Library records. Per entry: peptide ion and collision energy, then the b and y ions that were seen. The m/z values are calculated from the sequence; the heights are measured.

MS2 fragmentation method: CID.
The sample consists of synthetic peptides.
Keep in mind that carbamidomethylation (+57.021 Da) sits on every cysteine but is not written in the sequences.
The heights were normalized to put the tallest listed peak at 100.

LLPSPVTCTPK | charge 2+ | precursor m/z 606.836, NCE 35
(227.175 2) [b2]|(244.166 1) [y2]|
(324.228 1) [b3]|(345.213 1) [y3]|
(353.184 1) [y6++]|(401.710 2) [y7++]|
(411.260 1) [b4]|(445.226 1) [y8++]|
(493.752 100) [y9++]|(505.244 1) [y4]|
(508.313 1) [b5]|(550.294 1) [y10++]|
(705.360 1) [y6]|(708.429 1) [b7]|
(802.413 4) [y7]|(868.460 1) [b8]|
(889.445 1) [y8]|(969.507 1) [b9]|
(986.498 10) [y9]|(1066.560 1) [b10]|
(1099.582 1) [y10]

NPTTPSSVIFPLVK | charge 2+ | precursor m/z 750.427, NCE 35
(212.103 1) [b2]|(246.181 1) [y2]|
(313.151 2) [b3]|(359.265 1) [y3]|
(408.273 1) [y7++]|(414.198 9) [b4]|
(456.318 11) [y4]|(495.305 1) [y9++]|
(511.251 1) [b5]|(543.832 10) [y10++]|
(594.355 4) [y11++]|(598.283 1) [b6]|
(603.386 9) [y5]|(644.879 1) [y12++]|
(685.315 2) [b7]|(693.406 15) [y13++]|
(716.471 9) [y6]|(784.384 1) [b8]|
(815.539 4) [y7]|(897.468 3) [b9]|
(902.571 3) [y8]|(989.603 3) [y9]|
(1044.536 5) [b10]|(1086.656 100) [y10]|
(1141.589 1) [b11]|(1187.703 16) [y11]|
(1254.673 1) [b12]|(1288.751 4) [y12]|
(1353.741 1) [b13]|(1385.804 1) [y13]

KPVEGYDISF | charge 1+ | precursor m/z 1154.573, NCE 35
(325.223 1) [b3]|(366.202 1) [y3]|
(454.266 7) [b4]|(481.229 1) [y4]|
(511.287 3) [b5]|(674.351 18) [b6]|
(701.314 1) [y6]|(789.378 63) [b7]|
(830.357 10) [y7]|(902.462 100) [b8]|
(929.425 6) [y8]|(989.494 48) [b9]|
(1026.478 13) [y9]

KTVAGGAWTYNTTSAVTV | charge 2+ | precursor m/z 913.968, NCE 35
(318.202 3) [y3]|(329.218 2) [b3]|
(389.239 1) [y4]|(400.255 4) [b4]|
(457.277 3) [b5]|(476.271 2) [y5]|
(514.298 2) [b6]|(518.267 1) [b10++]|
(575.288 1) [b11++]|(577.319 1) [y6]|
(585.336 12) [b7]|(676.336 1) [b13++]|
(678.367 3) [y7]|(719.852 5) [b14++]|
(755.370 22) [b15++]|(771.415 21) [b8]|
(792.410 6) [y8]|(804.904 100) [b16++]|
(855.428 90) [b17++]|(872.462 17) [b9]|
(955.473 4) [y9]|(1035.526 16) [b10]|
(1056.521 6) [y10]|(1149.569 7) [b11]|
(1242.600 5) [y11]|(1250.616 7) [b12]|
(1313.637 1) [y12]|(1351.664 10) [b13]|
(1370.659 1) [y13]|(1427.680 3) [y14]|
(1438.696 7) [b14]|(1498.717 3) [y15]|
(1509.733 15) [b15]|(1597.786 1) [y16]|
(1608.802 11) [b16]

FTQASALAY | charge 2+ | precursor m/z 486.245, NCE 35
(182.081 58) [y1]|(249.123 1) [b2]|
(253.118 20) [y2]|(366.202 21) [y3]|
(377.182 3) [b3]|(437.239 21) [y4]|
(448.219 9) [b4]|(524.271 12) [y5]|
(535.251 27) [b5]|(595.309 3) [y6]|
(606.288 20) [b6]|(719.372 33) [b7]|
(723.367 1) [y7]|(790.409 100) [b8]|
(824.415 1) [y8]

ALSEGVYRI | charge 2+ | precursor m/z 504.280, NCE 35
(185.128 18) [b2]|(272.160 7) [b3]|
(288.203 11) [y2]|(368.703 1) [y6++]|
(401.203 10) [b4]|(412.219 35) [y7++]|
(438.732 100) [b8++]|(451.266 39) [y3]|
(458.225 4) [b5]|(468.761 4) [y8++]|
(550.335 11) [y4]|(557.293 15) [b6]|
(607.356 46) [y5]|(720.356 5) [b7]|
(736.399 16) [y6]|(823.431 69) [y7]|
(876.457 20) [b8]|(936.515 1) [y8]

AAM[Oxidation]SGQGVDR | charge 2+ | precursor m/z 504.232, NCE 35
(175.119 11) [y1]|(290.117 36) [b3]|
(290.146 36) [y2]|(316.162 8) [y6++]|
(377.149 14) [b4]|(389.214 11) [y3]|
(433.195 100) [y8++]|(434.170 9) [b5]|
(446.236 46) [y4]|(468.714 27) [y9++]|
(562.229 17) [b6]|(574.294 17) [y5]|
(619.250 14) [b7]|(631.316 55) [y6]|
(718.319 92) [b8]|(718.348 92) [y7]|
(833.346 13) [b9]|(865.383 6) [y8]

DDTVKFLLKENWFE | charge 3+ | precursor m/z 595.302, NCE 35
(231.061 1) [b2]|(280.140 1) [b5++]|
(295.129 8) [y2]|(332.109 1) [b3]|
(410.216 1) [b7++]|(426.698 1) [y6++]|
(431.177 2) [b4]|(481.208 2) [y3]|
(483.240 2) [y7++]|(530.805 8) [b9++]|
(559.272 4) [b5]|(613.316 1) [y9++]|
(652.348 4) [b11++]|(677.364 1) [y10++]|
(706.341 4) [b6]|(724.294 1) [y5]|
(726.898 1) [y11++]|(745.388 47) [b12++]|
(777.422 7) [y12++]|(818.922 100) [b13++]|
(819.425 100) [b7]|(852.389 2) [y6]|
(932.509 8) [b8]|(965.473 1) [y7]|
(1060.604 1) [b9]|(1078.557 2) [y8]|
(1189.646 1) [b10]|(1225.625 1) [y9]|
(1303.689 1) [b11]

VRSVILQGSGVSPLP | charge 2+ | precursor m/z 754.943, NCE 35
(229.155 1) [y2]|(256.177 1) [b2]|
(326.207 10) [y3]|(343.209 1) [b3]|
(413.239 14) [y4]|(427.266 1) [b8++]|
(442.277 3) [b4]|(499.293 1) [b10++]|
(512.308 2) [y5]|(548.827 1) [b11++]|
(555.361 13) [b5]|(569.329 4) [y6]|
(592.343 4) [b12++]|(640.870 18) [b13++]|
(656.361 2) [y7]|(668.445 12) [b6]|
(697.412 100) [b14++]|(705.409 1) [y14++]|
(713.383 11) [y8]|(796.504 18) [b7]|
(841.441 8) [y9]|(853.525 3) [b8]|
(940.557 7) [b9]|(954.525 9) [y10]|
(997.579 2) [b10]|(1067.609 3) [y11]|
(1096.647 36) [b11]|(1166.678 1) [y12]|
(1183.679 35) [b12]|(1253.710 1) [y13]|
(1280.732 1) [b13]|(1393.816 8) [b14]|
(1409.811 1) [y14]

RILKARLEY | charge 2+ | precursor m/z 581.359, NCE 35
(182.081 4) [y1]|(256.189 1) [b4++]|
(270.192 1) [b2]|(291.708 1) [b5++]|
(311.124 3) [y2]|(326.177 1) [y5++]|
(369.758 15) [b6++]|(383.277 6) [b3]|
(390.224 2) [y6++]|(424.208 1) [y3]|
(426.301 10) [b7++]|(446.766 1) [y7++]|
(490.822 100) [b8++]|(503.308 6) [y8++]|
(511.371 35) [b4]|(582.409 1) [b5]|
(651.346 5) [y5]|(738.510 1) [b6]|
(779.441 6) [y6]|(851.594 3) [b7]|
(892.525 6) [y7]|(980.636 2) [b8]|
(1005.609 11) [y8]

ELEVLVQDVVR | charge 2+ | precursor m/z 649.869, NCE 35
(243.134 6) [b2]|(274.187 11) [y2]|
(358.208 2) [y6++]|(372.177 12) [b3]|
(373.256 7) [y3]|(414.751 2) [y7++]|
(464.285 3) [y8++]|(471.245 18) [b4]|
(488.283 30) [y4]|(528.806 41) [y9++]|
(584.329 40) [b5]|(585.348 13) [y10++]|
(616.341 90) [y5]|(683.397 26) [b6]|
(715.410 100) [y6]|(811.456 14) [b7]|
(828.494 87) [y7]|(926.483 4) [b8]|
(927.562 30) [y8]|(1025.551 13) [b9]|
(1056.605 15) [y9]|(1124.620 14) [b10]|
(1169.689 1) [y10]

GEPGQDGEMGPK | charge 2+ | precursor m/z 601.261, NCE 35
(187.071 7) [b2]|(244.166 8) [y2]|
(284.124 5) [b3]|(301.187 10) [y3]|
(309.649 1) [y6++]|(341.146 3) [b4]|
(367.163 1) [y7++]|(431.192 3) [y8++]|
(432.228 9) [y4]|(469.204 18) [b5]|
(561.270 11) [y5]|(584.231 100) [b6]|
(618.292 22) [y6]|(641.253 1) [b7]|
(733.319 16) [y7]|(770.295 4) [b8]|
(861.377 4) [y8]|(901.336 5) [b9]|
(918.399 3) [y9]|(958.357 4) [b10]|
(1015.451 17) [y10]|(1055.410 4) [b11]

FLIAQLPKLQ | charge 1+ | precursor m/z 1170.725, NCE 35
(374.244 2) [b3]|(388.255 1) [y3]|
(445.281 2) [b4]|(485.308 42) [y4]|
(573.340 7) [b5]|(598.392 13) [y5]|
(686.424 15) [b6]|(726.451 3) [y6]|
(783.476 3) [b7]|(797.488 6) [y7]|
(910.572 13) [y8]|(911.571 20) [b8]|
(1023.656 12) [y9]|(1024.655 100) [b9]